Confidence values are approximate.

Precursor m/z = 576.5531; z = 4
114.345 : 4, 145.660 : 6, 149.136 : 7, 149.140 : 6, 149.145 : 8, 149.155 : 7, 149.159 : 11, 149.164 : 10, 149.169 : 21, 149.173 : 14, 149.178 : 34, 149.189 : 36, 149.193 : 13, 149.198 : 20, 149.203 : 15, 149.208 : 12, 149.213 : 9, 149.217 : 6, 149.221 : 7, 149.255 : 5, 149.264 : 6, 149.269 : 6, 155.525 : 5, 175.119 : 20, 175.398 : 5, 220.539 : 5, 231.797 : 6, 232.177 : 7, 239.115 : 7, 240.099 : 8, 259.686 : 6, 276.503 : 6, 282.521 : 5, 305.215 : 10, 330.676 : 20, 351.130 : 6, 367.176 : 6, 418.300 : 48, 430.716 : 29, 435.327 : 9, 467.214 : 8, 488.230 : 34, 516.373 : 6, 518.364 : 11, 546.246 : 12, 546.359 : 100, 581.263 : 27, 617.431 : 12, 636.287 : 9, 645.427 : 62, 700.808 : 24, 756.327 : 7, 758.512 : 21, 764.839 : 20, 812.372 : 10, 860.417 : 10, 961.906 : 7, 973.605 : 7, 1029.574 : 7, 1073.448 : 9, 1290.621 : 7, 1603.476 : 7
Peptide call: (+304.21)-IQVLQQQADDAEERAER (0.99)
Matched intensity: 53%
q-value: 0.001
Order not shown by the fragments: A8-D9, A11-E12, E13-E16
Interpreted peaks:
y1	175.119
cleaved tag	305.215
y5^2	330.676
b1	418.300
y7^2	430.716
y8^2	488.230
a2	518.364
b2	546.359
y10^2	581.263
a3	617.431
y11-H2O^2	636.287
b3	645.427
y12-NH3^2	700.808
b4	758.512
y13-NH3^2	764.839
y7	860.417
y9-NH3	1073.448

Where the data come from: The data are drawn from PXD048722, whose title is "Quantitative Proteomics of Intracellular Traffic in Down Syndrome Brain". The specimen is from Mus musculus. The sample: strain: Ts65Dn x B6C3F1 offspring; material: cerebral cortex synaptic fraction; extract: Triton-insoluble synaptic fraction. Digest: trypsin. Instrument | Orbitrap Fusion.